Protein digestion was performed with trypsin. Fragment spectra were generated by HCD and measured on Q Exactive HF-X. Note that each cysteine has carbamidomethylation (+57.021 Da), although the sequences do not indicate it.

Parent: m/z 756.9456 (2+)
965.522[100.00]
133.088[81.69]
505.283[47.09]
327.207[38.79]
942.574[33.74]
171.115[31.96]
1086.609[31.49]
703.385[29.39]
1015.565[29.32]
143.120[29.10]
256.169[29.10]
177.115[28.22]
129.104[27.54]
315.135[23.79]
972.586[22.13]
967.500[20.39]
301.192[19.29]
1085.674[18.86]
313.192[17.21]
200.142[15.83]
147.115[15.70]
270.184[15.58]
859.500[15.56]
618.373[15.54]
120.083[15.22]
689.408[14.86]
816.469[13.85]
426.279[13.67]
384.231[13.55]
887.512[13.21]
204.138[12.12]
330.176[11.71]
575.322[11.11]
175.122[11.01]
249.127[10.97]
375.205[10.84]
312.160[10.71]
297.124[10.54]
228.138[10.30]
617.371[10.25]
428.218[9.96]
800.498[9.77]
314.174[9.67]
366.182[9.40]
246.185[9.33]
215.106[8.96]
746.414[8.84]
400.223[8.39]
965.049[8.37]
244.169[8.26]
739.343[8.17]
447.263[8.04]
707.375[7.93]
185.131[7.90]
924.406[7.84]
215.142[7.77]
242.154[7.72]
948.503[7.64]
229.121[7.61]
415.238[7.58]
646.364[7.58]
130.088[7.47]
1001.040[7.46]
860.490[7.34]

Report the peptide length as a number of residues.
14 amino acid residues.

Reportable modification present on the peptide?
No, nothing to report.

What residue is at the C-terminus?
Lysine, symbol K.

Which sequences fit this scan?
#1 EANILLIEGIKDGK - 99%

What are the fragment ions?
129.10: y1-H2O | 130.09: y1-NH3 | 147.12: y1 | 204.14: y2 | 297.12: b3-H2O | 315.14: b3 | 400.22: a4 | 428.22: b4 | 447.26: y4 | 617.37: y6 | 746.41: y7 | 859.50: y8 | 972.59: y9 | 1085.67: y10

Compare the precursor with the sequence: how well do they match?
The expected m/z is 756.9352, making the error +13.7 ppm.

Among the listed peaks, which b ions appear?
b3 and b4.

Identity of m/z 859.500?
The peak at m/z 859.500 is assigned to y8, which represents the last 8 residues (IEGIKDGK), charge 1+.